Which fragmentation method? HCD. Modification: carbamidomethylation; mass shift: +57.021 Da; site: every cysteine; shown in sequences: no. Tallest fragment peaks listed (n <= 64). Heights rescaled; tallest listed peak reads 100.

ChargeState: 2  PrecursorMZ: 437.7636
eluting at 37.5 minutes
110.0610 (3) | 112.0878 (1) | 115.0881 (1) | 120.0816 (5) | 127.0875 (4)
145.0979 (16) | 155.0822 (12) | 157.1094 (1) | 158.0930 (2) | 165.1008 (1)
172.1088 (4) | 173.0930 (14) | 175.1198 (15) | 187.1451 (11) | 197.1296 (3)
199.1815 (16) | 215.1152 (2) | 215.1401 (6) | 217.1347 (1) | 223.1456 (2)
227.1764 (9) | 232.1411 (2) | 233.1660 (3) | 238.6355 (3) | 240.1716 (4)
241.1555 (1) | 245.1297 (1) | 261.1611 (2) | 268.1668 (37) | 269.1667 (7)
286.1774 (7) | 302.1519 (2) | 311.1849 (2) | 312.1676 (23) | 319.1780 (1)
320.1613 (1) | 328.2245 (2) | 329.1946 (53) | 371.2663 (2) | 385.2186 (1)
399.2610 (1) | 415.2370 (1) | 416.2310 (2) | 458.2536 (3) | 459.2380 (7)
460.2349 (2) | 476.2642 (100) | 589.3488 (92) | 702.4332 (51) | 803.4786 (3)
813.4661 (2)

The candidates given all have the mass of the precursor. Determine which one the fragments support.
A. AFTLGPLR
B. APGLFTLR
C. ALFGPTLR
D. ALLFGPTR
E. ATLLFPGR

E, peptide ATLLFPGR. Matched ions (b and y): 3 for A, 2 for B, 2 for C, 2 for D and 11 for E.

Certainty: firm, 99%
Peak identities: 175.1198 y1 | 232.1411 y2 | 329.1946 y3 | 476.2642 y4 | 238.6355 y4²⁺ | 589.3488 y5 | 702.4332 y6 | 803.4786 y7 | 173.0930 b2 | 286.1774 b3 | 399.2610 b4 | 157.1094 y1-H2O | 158.0930 y1-NH3 | 215.1152 y2-NH3 | 311.1849 y3-H2O | 312.1676 y3-NH3 | 458.2536 y4-H2O | 459.2380 y4-NH3 | 155.0822 b2-H2O | 268.1668 b3-H2O | 145.0979 a2 | 371.2663 a4 | 187.1451 TL-CO internal | 197.1296 TL-H2O internal | 199.1815 LL-CO internal | 215.1401 TL internal | 217.1347 FP-CO internal | 227.1764 LL internal | 233.1660 LF-CO internal | 245.1297 FP internal | 261.1611 LF internal | 302.1519 FPG internal | 328.2245 TLL internal | 415.2370 LFPG internal | 112.0878 Imm-R-NH3 | 120.0816 Imm-F